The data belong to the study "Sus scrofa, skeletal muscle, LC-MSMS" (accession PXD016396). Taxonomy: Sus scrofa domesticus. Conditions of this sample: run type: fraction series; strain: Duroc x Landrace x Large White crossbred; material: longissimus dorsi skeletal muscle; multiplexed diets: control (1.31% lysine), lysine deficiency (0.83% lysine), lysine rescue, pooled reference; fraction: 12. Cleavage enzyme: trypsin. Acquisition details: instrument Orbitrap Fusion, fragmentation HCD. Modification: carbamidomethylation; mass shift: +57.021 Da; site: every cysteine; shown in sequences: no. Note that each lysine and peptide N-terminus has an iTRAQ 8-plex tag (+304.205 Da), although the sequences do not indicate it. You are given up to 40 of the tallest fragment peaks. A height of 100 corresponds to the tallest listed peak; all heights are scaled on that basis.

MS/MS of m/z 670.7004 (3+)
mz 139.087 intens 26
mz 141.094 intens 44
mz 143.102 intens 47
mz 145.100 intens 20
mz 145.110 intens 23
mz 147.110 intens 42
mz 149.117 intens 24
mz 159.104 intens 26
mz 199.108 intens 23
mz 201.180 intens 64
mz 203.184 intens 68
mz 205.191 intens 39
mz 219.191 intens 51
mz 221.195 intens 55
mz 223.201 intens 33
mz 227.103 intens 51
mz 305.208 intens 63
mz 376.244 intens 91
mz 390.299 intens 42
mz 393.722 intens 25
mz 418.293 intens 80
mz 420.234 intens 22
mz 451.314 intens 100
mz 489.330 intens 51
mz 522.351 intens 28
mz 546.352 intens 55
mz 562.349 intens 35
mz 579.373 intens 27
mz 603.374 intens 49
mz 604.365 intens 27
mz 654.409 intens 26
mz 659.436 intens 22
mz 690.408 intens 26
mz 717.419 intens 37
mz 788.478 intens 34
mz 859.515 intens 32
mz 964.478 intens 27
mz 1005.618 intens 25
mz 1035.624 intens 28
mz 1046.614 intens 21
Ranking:
- ALNNCSPELQQK, high
Mods: only the fixed ones | Molecular formula: C71[13C]14H144N24[15N]2O27S | Calculated monoisotopic mass: 2009.0825 Da | Mass error: -1.6 ppm | Explained intensity: 29% | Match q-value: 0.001 | Residues whose order the peaks leave open: C5-S6, P7-Q10
Ions assigned:
451.31,y1
579.37,y2
1046.61,y6
376.24,b1
489.33,b2
603.37,b3
717.42,b4
964.48,b6
562.35,y2-NH3
690.41,y3-NH3